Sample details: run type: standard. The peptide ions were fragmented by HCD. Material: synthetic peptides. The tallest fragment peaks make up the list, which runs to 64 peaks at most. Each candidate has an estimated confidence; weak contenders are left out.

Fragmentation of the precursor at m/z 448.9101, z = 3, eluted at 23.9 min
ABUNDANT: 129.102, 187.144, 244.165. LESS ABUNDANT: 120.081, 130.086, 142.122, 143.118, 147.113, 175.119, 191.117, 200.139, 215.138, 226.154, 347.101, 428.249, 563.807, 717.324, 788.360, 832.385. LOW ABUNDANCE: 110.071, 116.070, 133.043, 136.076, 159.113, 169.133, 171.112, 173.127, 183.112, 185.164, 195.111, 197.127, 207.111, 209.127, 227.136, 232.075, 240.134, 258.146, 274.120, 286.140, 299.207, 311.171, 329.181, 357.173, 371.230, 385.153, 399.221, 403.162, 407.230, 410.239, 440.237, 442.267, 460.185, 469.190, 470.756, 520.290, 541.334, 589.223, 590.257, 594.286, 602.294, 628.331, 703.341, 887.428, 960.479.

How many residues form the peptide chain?
Length: 12 residues.

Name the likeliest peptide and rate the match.
- TIVAKEIC[+57.0215]ADPK	0.99

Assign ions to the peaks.
y1 +K at 147.113, y2 +P at 244.165, y5 +C[+57.0215]AD at 590.257, y6 +I at 703.341, y7 +E at 832.385, y8 +K at 960.479, b2 +TI at 215.138, y1-H2O at 129.102, y1-NH3 at 130.086, y2-H2O at 226.154, y2-NH3 at 227.136, b2-H2O at 197.127, a2 at 187.144, int. VA-CO at 143.118, int. VA at 171.112, int. AK at 200.139, int. C[+57.0215]A at 232.075, int. KE-H2O at 240.134, int. KE at 258.146, int. IC[+57.0215] at 274.120, int. VAK at 299.207, int. AKE-H2O at 311.171, int. AKE at 329.181, int. C[+57.0215]AD at 347.101, int. KEI at 371.230, int. EIC[+57.0215]-H2O at 385.153, int. EIC[+57.0215] at 403.162, int. VAKE at 428.249, int. AKEI at 442.267, int. IC[+57.0215]AD at 460.185, immonium C(cam) at 133.043

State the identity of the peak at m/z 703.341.
The peak at m/z 703.341 is assigned to y6, which represents the last 6 residues (ICADPK), charge 1+.